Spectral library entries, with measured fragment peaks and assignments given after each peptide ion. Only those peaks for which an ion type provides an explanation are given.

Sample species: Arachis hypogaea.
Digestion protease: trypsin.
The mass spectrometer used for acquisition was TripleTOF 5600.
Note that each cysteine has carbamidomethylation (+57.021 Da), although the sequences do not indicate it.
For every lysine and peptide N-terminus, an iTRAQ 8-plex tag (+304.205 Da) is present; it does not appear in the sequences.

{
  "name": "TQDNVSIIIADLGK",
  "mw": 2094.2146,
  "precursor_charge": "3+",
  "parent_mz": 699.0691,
  "peaks": [[1175.645, 36, "b8"], [1062.575, 64, "b7"], [1044.578, 41, "b7-H2O"], [949.484, 59, "b6"], [931.461, 67, "b6-H2O"], [862.443, 61, "b5"], [763.403, 32, "b4"], [736.462, 51, "y4"], [649.349, 43, "b3"], [621.426, 48, "y3"], [508.334, 96, "y2"], [451.324, 100, "y1"], [406.267, 34, "b1"]]
}
Confidence in the match: high